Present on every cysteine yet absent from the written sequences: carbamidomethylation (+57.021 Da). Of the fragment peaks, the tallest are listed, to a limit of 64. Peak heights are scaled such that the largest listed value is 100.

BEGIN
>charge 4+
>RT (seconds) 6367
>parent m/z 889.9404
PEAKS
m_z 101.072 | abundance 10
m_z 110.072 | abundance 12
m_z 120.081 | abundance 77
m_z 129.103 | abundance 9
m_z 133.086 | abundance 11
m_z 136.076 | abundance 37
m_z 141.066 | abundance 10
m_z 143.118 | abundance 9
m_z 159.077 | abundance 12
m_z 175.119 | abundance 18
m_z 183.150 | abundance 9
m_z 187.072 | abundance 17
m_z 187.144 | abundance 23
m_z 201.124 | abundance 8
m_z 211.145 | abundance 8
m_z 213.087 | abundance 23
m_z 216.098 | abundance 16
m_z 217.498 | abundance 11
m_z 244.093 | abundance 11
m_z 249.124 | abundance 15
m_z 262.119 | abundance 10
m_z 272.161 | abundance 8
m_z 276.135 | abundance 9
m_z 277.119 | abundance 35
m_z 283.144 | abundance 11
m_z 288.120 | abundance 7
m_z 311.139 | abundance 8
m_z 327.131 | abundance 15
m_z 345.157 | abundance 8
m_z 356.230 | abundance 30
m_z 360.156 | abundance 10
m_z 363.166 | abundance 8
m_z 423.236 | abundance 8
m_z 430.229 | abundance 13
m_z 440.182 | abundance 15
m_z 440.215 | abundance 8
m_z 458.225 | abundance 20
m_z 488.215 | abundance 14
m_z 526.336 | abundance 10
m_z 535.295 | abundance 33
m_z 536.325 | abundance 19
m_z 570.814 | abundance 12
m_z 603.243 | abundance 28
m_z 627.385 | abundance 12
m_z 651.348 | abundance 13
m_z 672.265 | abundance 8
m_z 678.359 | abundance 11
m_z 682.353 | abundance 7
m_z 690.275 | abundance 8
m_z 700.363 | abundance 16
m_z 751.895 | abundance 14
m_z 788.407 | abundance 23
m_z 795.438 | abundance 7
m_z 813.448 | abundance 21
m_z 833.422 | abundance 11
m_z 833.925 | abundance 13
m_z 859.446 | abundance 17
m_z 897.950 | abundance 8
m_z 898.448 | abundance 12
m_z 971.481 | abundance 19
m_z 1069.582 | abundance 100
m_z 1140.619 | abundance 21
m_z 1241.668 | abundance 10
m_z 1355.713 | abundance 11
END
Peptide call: ADTGLK[GG]LPDFQDSIFEYFNTAPLAHDLTFR, probability 99%
Monoisotopic mass: 3555.7310 Da
Matched intensity: 91%
Cleavages seen: 19 of 29
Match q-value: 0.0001
Source protein: Serine/threonine-protein kinase MRCK beta (CDC42BPB, Q9Y5S2)
Position in protein: 938-967
Measured neutral mass: 3555.732 Da
Residues whose order the peaks leave open: A1-D2, G4-L5, P8-I14, P22-L23, T28-F29
Fragment assignments:
* 1069.582 = y9
* 120.081 = Imm-F
* 136.076 = Imm-Y
* 277.119 = internal FE
* 535.295 = y9^2
* 356.230 = internal LK[GG]
* 603.243 = internal PDFQD
* 213.087 = internal PD
* 788.407 = y6
* 813.448 = b7
* 1140.619 = y10
* 458.225 = b5
* 536.325 = y4
* 971.481 = y16^2
* 175.119 = y1
* 187.072 = b2
* 859.446 = y7
* 700.363 = b6
* 216.098 = internal NT
* 327.131 = b4-H2O
* 249.124 = internal TF
* 440.182 = internal FEY
* 488.215 = internal PDFQ
* 751.895 = y13^2
* 430.229 = y7^2
* 651.348 = y5
* 833.925 = y14^2 iso1
* 159.077 = a2
* 898.448 = y15^2 iso1
* 110.072 = Imm-H
* 570.814 = y10^2
* 283.144 = internal YF-CO
* 678.359 = y12^2
* 1355.713 = y12
* 244.093 = internal QD
* 833.422 = y14^2
* 101.072 = Imm-Q
* 360.156 = internal PDF
* 262.119 = internal FN
* 1241.668 = y11
* 526.336 = internal GLK[GG]L
* 276.135 = internal FQ
* 183.150 = internal LP-CO
* 440.215 = b5-H2O
* 201.124 = internal SI
* 211.145 = internal LP
* 897.950 = y15^2
* 423.236 = y3
* 272.161 = internal TGL
* 311.139 = internal YF
* 690.275 = internal PDFQDS
* 345.157 = internal FNT-H2O
* 363.166 = internal FNT
* 682.353 = b6-H2O
* 795.438 = b7-H2O
* 288.120 = b3

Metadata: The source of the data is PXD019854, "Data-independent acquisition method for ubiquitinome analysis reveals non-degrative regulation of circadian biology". organism=Homo sapiens. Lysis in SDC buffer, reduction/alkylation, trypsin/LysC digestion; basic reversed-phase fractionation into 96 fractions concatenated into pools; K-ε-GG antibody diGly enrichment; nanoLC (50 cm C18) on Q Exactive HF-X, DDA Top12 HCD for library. Conditions of this sample: strain: U2OS; material: cells; treatment: MG132 (proteasome inhibitor); dose: 10 µM; time: 4 h; medium: DMEM with 10% fetal bovine serum; extract: diGly (K-ε-GG) antibody enrichment; fraction: pool P2. For digestion, trypsin was used. Ions fragmented via HCD.